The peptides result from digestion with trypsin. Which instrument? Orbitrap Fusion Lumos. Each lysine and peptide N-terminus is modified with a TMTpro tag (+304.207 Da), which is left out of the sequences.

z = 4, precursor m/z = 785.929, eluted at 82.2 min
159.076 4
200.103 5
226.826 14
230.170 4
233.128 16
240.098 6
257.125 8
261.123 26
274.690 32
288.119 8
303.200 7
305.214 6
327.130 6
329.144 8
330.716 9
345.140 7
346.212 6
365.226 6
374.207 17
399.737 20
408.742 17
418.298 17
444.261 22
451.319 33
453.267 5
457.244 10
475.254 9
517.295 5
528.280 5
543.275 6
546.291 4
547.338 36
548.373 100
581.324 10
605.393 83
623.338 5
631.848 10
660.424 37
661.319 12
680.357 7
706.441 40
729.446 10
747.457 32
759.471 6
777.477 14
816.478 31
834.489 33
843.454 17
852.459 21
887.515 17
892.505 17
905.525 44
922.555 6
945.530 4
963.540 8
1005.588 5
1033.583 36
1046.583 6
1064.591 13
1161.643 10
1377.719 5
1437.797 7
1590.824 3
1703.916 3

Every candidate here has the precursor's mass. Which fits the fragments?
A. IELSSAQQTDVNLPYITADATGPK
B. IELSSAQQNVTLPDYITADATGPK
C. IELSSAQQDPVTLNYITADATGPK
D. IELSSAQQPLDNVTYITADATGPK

Select A (IELSSAQQTDVNLPYITADATGPK). Tally of matched b and y ions: 22 for A, 18 for B, 18 for C and 18 for D.

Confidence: 0.99
Fragment matches: [(159.08, "SA internal"), (200.10, "AQ internal"), (233.13, "PY-CO internal"), (257.13, "QQ internal"), (261.12, "PY internal"), (274.69, "y_2^2"), (288.12, "TAD internal"), (303.20, "y_3^2"), (305.21, "cleaved tag"), (327.13, "QTD-H2O internal"), (329.14, "DVN internal"), (345.14, "QTD internal"), (374.21, "LPY internal"), (418.30, "b_1"), (451.32, "y_1"), (475.25, "PYIT internal"), (546.29, "PYITA internal"), (547.34, "b_2"), (548.37, "y_2"), (605.39, "y_3"), (660.42, "b_3"), (661.32, "PYITAD internal"), (706.44, "y_4"), (729.45, "b_4-H2O"), (747.46, "b_4"), (759.47, "y_5-H2O"), (777.48, "y_5"), (816.48, "b_5-H2O"), (834.49, "b_5"), (887.52, "b_6-H2O"), (892.51, "y_6"), (905.53, "b_6"), (945.53, "y_7-H2O"), (963.54, "y_7"), (1005.59, "a_7"), (1033.58, "b_7"), (1046.58, "y_8-H2O"), (1064.59, "y_8"), (1161.64, "b_8"), (1377.72, "b_10"), (1437.80, "y_11"), (1590.82, "b_12"), (1703.92, "b_13")]